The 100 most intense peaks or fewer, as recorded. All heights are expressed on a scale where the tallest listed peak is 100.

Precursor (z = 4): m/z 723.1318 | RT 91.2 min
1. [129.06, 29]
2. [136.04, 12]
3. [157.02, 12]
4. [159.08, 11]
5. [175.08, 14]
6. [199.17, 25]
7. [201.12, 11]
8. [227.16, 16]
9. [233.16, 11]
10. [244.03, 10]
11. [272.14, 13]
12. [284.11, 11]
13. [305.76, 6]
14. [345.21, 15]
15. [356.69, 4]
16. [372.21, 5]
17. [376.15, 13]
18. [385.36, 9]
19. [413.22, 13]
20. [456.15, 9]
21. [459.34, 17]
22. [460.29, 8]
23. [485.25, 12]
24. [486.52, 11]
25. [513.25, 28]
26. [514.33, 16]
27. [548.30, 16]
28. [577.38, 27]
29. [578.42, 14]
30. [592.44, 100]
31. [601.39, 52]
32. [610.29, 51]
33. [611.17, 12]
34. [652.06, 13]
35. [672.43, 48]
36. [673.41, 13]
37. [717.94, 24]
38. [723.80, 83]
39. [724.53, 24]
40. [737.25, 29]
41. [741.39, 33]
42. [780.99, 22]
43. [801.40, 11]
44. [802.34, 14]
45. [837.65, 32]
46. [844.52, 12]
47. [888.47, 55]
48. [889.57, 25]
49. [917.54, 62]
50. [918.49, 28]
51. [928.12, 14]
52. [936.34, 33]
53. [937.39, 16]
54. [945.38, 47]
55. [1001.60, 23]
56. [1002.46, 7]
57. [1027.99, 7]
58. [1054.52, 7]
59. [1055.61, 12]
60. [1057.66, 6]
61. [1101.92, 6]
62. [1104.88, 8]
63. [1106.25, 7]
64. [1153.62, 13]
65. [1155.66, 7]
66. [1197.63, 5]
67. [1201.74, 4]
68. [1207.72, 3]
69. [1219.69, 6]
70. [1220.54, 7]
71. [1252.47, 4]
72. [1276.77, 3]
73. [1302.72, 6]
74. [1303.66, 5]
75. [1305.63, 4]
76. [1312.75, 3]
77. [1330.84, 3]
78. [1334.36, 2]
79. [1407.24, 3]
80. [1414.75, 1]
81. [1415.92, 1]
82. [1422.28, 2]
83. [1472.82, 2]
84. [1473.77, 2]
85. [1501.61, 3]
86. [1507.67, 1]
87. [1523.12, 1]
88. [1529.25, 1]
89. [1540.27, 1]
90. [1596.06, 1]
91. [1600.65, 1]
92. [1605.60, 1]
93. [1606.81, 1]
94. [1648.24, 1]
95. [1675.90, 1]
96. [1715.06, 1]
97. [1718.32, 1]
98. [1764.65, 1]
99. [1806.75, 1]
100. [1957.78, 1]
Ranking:
- KDGLVPMFINTNSGLFTHPGVFTLGAR	0.99
Theoretical neutral mass: 2888.5007 Da | Explained intensity: 42% | Bonds covered: 14 of 26 | Source protein: Endoplasmic reticulum mannosyl-oligosaccharide 1,2-alpha-mannosidase (Man1b1, A2AJ15) | Protein positions: 394-420 | Organism: Mus musculus | Precursor neutral mass: 2888.498 Da | Order not shown by the fragments: K1-D2, G3-V5, N10-T11, G14-L15, P19-A26
Peak annotations: y1-H2O+ = 157.02, y1+ = 175.08, b2-NH3+ = 227.16, b2+ = 244.03, b3-NH3+ = 284.11, b6++ = 305.76, y9++ = 459.34, b5+ = 513.25, y17+++ or b6-H2O+ = 592.44, b6+ = 610.29, b6+ iso1 = 611.17, y12++ = 652.06, b7+ = 741.39, y16++ = 837.65, b8+ = 888.47, b8+ iso1 = 889.57, y9+ = 917.54, y18++ = 945.38, b9+ or y19++ = 1001.60, y10+ = 1054.52, y11+ = 1155.66, y12+ = 1302.72, y12+ iso1 = 1303.66, b12-H2O+ = 1312.75, b12+ = 1330.84, y14+ = 1472.82, y14+ iso1 = 1473.77

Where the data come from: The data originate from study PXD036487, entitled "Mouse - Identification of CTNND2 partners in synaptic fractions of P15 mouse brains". The sample was prepared from Mus musculus. Experimental condition: strain: Swiss; material: brain synaptic membrane fraction; time: postnatal day 15. Proteolytic enzyme: trypsin. Data were collected with HCD fragmentation on Orbitrap Fusion. The fragment scans are low resolution (about ±0.5 m/z).